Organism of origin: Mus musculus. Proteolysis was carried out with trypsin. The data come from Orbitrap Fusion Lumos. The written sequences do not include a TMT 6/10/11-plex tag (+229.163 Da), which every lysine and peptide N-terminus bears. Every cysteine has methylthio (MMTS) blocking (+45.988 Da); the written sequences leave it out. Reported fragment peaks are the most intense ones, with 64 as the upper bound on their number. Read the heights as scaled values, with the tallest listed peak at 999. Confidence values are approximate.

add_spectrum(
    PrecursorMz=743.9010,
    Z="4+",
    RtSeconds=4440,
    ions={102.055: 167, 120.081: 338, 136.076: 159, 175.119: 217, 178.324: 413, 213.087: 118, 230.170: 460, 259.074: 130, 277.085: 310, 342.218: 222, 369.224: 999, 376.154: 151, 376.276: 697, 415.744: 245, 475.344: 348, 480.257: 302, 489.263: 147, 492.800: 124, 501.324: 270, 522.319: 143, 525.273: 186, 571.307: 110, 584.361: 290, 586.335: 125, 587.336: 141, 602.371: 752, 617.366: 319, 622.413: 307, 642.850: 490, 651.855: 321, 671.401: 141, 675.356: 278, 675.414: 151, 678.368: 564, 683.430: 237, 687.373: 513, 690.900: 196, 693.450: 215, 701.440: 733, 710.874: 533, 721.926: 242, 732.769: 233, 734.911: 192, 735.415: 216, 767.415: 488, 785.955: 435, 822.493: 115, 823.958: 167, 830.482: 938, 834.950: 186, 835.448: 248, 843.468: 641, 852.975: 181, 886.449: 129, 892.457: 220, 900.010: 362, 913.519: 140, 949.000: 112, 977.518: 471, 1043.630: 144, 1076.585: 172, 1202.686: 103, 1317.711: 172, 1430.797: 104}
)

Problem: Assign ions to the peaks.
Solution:
175.12,y1 +R
369.22,y3 +PP
571.31,y7++
834.95,y13++
892.46,y14++ +D
949.00,y15++ +I
501.32,b3 +SIA
602.37,b4 +T
701.44,b5 +V
830.48,b6 +E
977.52,b7 +M(ox)
1076.59,b8 +V
1043.63,y7-H3PO4
522.32,y7-H3PO4++
671.40,y10-H3PO4++
721.93,y11-H3PO4++
785.96,y13-H3PO4++
843.47,y14-H3PO4++
900.01,y15-H3PO4++
584.36,b4-H2O
683.43,b5-H2O
913.52,b7-CH4SO
259.07,int. EM(ox)-H2O
277.09,int. EM(ox)
376.15,int. VEM(ox)
102.06,immonium E
230.17,whole tag
835.45,y13++ M+1

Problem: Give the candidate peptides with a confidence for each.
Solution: {"SIATVEM(ox)VIDGATGQLPHKT(ph)PPR": "firm"}

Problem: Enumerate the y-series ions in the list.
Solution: y1, y3, y7, y13, y14 and y15.

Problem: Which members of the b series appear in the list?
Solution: b3, b4, b5, b6, b7 and b8.